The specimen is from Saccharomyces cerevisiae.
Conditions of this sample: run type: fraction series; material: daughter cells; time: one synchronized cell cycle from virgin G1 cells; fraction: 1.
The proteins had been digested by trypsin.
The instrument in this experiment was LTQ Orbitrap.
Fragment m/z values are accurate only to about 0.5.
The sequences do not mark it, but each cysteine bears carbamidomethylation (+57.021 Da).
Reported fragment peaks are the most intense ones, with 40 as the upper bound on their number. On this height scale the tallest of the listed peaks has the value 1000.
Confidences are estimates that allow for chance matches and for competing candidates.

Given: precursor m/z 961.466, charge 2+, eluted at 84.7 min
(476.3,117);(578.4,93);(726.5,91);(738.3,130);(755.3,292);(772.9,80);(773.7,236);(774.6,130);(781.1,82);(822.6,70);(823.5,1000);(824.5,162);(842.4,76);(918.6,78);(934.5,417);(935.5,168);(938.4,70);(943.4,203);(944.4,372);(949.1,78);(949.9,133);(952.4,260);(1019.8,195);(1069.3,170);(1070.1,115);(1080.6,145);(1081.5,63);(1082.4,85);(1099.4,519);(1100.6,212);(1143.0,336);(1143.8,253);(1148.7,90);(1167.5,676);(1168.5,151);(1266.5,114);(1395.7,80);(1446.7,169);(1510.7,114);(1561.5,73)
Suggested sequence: AINIDEVSQEPMLDADR(+6)
Match confidence: 99%
Modified residues: a heavy SILAC label on R17 | Molecular formula: C73[13C]6H130N22O31S | Backbone bonds with an ion: 7 of 16 | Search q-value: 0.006 | Precursor neutral mass: 1920.917 Da
Marked peaks: 578.4 [y5-NH3]; 726.5 [y6]; 738.3 [b7-NH3]; 755.3 [b7]; 823.5 [y7]; 824.5 [y7+i]; 842.4 [b8]; 1080.6 [y9]; 1082.4 [b10-NH3]; 1099.4 [b10]; 1100.6 [b10+i]; 1167.5 [y10]; 1168.5 [y10+i]; 1266.5 [y11]; 1395.7 [y12]; 1510.7 [y13]